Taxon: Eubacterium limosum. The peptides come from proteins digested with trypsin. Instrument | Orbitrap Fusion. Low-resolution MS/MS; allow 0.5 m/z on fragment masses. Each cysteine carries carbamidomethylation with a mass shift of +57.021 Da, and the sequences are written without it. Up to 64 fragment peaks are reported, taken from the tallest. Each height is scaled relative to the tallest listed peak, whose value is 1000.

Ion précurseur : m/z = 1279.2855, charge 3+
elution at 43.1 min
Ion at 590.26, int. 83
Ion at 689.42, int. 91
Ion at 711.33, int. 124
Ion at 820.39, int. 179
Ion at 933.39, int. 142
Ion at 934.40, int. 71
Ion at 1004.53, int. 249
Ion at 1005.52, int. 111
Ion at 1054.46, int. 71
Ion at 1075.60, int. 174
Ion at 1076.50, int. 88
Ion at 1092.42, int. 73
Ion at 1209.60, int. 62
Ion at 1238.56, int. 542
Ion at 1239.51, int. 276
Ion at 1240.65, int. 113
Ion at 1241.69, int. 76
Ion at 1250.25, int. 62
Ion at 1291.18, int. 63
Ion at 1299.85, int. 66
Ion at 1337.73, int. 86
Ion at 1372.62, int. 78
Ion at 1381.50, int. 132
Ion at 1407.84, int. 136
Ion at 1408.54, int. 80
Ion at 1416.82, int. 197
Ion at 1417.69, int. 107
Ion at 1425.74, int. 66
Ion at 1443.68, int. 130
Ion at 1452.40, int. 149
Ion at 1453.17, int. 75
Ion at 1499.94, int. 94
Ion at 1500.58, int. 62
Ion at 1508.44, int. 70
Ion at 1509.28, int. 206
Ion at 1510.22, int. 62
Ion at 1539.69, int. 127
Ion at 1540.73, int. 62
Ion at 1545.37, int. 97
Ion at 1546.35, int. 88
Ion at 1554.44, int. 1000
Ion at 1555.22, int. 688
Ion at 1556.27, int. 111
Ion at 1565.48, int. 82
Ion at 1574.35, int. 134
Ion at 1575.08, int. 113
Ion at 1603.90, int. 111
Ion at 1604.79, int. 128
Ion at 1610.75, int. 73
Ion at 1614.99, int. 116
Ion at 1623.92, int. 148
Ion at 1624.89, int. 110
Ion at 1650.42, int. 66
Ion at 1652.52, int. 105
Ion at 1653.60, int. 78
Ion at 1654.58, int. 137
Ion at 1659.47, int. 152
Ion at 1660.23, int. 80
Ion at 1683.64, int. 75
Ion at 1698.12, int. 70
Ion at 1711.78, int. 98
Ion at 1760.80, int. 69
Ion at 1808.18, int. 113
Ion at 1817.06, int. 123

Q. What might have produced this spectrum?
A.
  AVAEASTVPDESIHNMPFEVTADSVYAAIMVADSLGK (99%)

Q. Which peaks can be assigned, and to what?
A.
- y6, 590.26
- y7, 689.42
- b8-H2O, 711.33
- y8, 820.39
- y9, 933.39
- y9 13C, 934.40
- y10, 1004.53
- y10 13C, 1005.52
- y11, 1075.60
- y11 13C, 1076.50
- y21²⁺, 1092.42
- y12, 1238.56
- y12 13C, 1239.51
- b24²⁺, 1250.25
- b25²⁺, 1299.85
- y13, 1337.73
- b26²⁺, 1381.50
- b27²⁺, 1416.82
- b28²⁺, 1452.40
- y15, 1539.69
- y15 13C, 1540.73
- y29-H2O²⁺, 1545.37
- y29²⁺, 1554.44
- b30²⁺, 1574.35
- y30²⁺, 1603.90
- y16, 1610.75
- b31²⁺, 1623.92
- b32-H2O²⁺, 1650.42
- y31²⁺, 1654.58
- b32²⁺, 1659.47
- y32²⁺, 1698.12
- y17, 1711.78
- b34²⁺, 1760.80
- b35²⁺, 1817.06

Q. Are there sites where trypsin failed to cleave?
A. No missed sites.